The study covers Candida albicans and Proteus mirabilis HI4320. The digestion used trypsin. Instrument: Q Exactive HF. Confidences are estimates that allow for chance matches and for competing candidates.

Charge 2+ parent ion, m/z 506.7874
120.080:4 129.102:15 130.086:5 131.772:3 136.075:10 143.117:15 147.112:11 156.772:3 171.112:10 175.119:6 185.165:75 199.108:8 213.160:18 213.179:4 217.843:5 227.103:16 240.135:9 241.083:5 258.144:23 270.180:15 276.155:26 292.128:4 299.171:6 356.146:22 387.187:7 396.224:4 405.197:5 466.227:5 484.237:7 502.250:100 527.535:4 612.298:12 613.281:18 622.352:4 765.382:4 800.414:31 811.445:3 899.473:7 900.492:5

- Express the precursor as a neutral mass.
  Take the m/z, subtract 1.00728, multiply what remains by 2, and you get 1011.560 Da.

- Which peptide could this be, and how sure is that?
  IVGLQPEEK
Certainty: 99%
Other possibilities: nothing close

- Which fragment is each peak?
  129.102	y(1)-H2O
130.086	y(1)-NH3
143.117	GL-CO internal
147.112	y(1)
171.112	GL internal
185.165	a(2)
199.108	PE-CO internal
213.160	b(2)
227.103	PE internal
258.144	y(2)-H2O
270.180	b(3)
276.155	y(2)
299.171	GLQ internal
356.146	PEE internal
387.187	y(3)-H2O
396.224	GLQP internal
405.197	y(3)
484.237	y(4)-H2O
502.250	y(4)
612.298	y(5)-H2O
613.281	y(5)-NH3
800.414	y(7)

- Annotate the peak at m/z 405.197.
  Assignment for m/z 405.197: y(3), i.e. the last 3 residues (EEK), charge 1+.